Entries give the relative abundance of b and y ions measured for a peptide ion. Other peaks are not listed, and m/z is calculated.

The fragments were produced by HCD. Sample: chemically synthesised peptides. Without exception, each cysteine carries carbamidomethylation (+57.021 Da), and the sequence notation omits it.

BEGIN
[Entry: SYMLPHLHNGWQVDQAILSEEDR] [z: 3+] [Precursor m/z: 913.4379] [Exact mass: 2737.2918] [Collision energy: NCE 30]
{175.12, 35} "y1"
{251.10, 85} "b2"
{290.15, 8} "y2"
{382.14, 93} "b3"
{419.19, 5} "y3"
{495.23, 7} "b4"
{548.23, 16} "y4"
{635.26, 64} "y5"
{668.82, 6} "b11(2+)"
{732.85, 59} "b12(2+)"
{748.35, 100} "y6"
{782.38, 20} "b13(2+)"
{839.89, 26} "b14(2+)"
{842.42, 20} "b7"
{861.43, 61} "y7"
{903.92, 30} "b15(2+)"
{932.47, 59} "y8"
{939.44, 39} "b16(2+)"
{995.98, 9} "b17(2+)"
{1005.49, 8} "y17(2+)"
{1060.53, 48} "y9"
{1074.02, 17} "y18(2+)"
{1122.54, 93} "y19(2+)"
{1150.55, 8} "b10"
{1175.55, 79} "y10"
{1274.62, 40} "y11"
{1336.63, 10} "b11"
END

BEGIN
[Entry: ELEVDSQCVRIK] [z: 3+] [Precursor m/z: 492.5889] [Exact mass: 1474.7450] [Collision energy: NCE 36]
{147.11, 22} "y1"
{243.13, 17} "b2"
{260.20, 11} "y2"
{338.20, 7} "y5(2+)"
{372.18, 2} "b3"
{402.23, 10} "y6(2+)"
{416.30, 47} "y3"
{445.75, 59} "y7(2+)"
{503.26, 64} "y8(2+)"
{515.37, 38} "y4"
{552.80, 23} "y9(2+)"
{617.32, 10} "y10(2+)"
{675.40, 100} "y5"
{803.46, 29} "y6"
{890.49, 37} "y7"
{1005.51, 47} "y8"
{1104.58, 3} "y9"
END

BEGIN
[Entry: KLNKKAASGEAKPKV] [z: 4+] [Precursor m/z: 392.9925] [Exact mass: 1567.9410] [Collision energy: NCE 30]
{118.09, 21} "y1"
{246.18, 16} "y2"
{271.69, 35} "y5(2+)"
{306.71, 12} "b5(2+)"
{342.23, 5} "b6(2+)"
{343.23, 100} "y3"
{356.23, 9} "b3"
{362.55, 7} "y11(3+)"
{364.72, 7} "y7(2+)"
{377.75, 5} "b7(2+)"
{408.23, 28} "y8(2+)"
{441.93, 9} "b13(3+)"
{443.26, 12} "y13(3+)"
{443.75, 14} "y9(2+)"
{449.78, 12} "b9(2+)"
{471.33, 14} "y4"
{479.27, 30} "y10(2+)"
{480.96, 49} "y14(3+)"
{484.32, 14} "b4"
{484.63, 14} "b14(3+)"
{514.30, 21} "b10(2+)"
{542.37, 21} "y5"
{543.32, 9} "y11(2+)"
{549.82, 12} "b11(2+)"
{607.37, 12} "y12(2+)"
{662.39, 7} "b13(2+)"
{664.39, 7} "y13(2+)"
{671.41, 19} "y6"
{728.43, 14} "y7"
{815.46, 21} "y8"
{1098.63, 5} "b11"
END

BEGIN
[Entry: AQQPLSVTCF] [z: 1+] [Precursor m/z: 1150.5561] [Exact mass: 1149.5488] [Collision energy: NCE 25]
{200.10, 4} "b2"
{326.12, 3} "y2"
{328.16, 18} "b3"
{425.21, 3} "b4"
{427.16, 8} "y3"
{526.23, 1} "y4"
{538.30, 13} "b5"
{613.27, 5} "y5"
{625.33, 11} "b6"
{724.40, 38} "b7"
{823.40, 100} "y7"
{825.45, 15} "b8"
{951.46, 19} "y8"
{985.48, 8} "b9"
END

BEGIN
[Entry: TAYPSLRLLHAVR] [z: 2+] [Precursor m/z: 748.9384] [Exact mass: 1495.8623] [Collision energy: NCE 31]
{173.09, 25} "b2"
{175.12, 100} "y1"
{274.19, 5} "y2"
{336.16, 12} "b3"
{345.22, 10} "y3"
{482.28, 11} "y4"
{489.32, 7} "y8(2+)"
{576.83, 20} "b10(2+)"
{581.36, 28} "y10(2+)"
{595.37, 8} "y5"
{612.35, 22} "b11(2+)"
{661.88, 11} "b12(2+)"
{662.90, 15} "y11(2+)"
{698.41, 6} "y12(2+)"
{708.45, 15} "y6"
{789.43, 8} "b7"
{1015.59, 13} "b9"
{1152.65, 11} "b10"
{1161.72, 4} "y10"
{1223.69, 11} "b11"
{1322.76, 35} "b12"
END

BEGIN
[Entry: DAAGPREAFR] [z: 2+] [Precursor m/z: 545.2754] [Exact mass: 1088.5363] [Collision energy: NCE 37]
{175.12, 38} "y1"
{187.07, 47} "b2"
{258.11, 9} "b3"
{315.13, 3} "b4"
{322.19, 4} "y2"
{388.21, 5} "y6(2+)"
{393.22, 14} "y3"
{416.72, 7} "y7(2+)"
{452.24, 7} "y8(2+)"
{487.76, 100} "y9(2+)"
{522.27, 13} "y4"
{568.28, 3} "b6"
{697.33, 4} "b7"
{768.36, 7} "b8"
{915.43, 6} "b9"
END

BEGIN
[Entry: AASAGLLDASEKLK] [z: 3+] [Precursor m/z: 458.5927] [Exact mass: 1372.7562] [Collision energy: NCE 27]
{143.08, 42} "b2"
{147.11, 8} "y1"
{230.11, 8} "b3"
{260.20, 6} "y2"
{302.69, 2} "y5(2+)"
{338.21, 9} "y6(2+)"
{388.29, 7} "y3"
{395.72, 6} "y7(2+)"
{452.26, 23} "y8(2+)"
{471.26, 2} "b6"
{508.80, 11} "y9(2+)"
{517.33, 7} "y4"
{537.31, 66} "y10(2+)"
{572.83, 31} "y11(2+)"
{604.37, 21} "y5"
{616.35, 100} "y12(2+)"
{651.87, 22} "y13(2+)"
{675.40, 28} "y6"
{699.37, 2} "b8"
{790.43, 68} "y7"
{903.51, 60} "y8"
{1016.60, 3} "y9"
{1073.62, 13} "y10"
END

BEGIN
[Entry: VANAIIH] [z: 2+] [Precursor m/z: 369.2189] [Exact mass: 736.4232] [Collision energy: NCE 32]
{156.08, 100} "y1"
{171.11, 20} "b2"
{269.16, 61} "y2"
{285.16, 3} "b3"
{356.19, 2} "b4"
{382.24, 8} "y3"
{453.28, 8} "y4"
{567.32, 9} "y5"
{638.36, 9} "y6"
END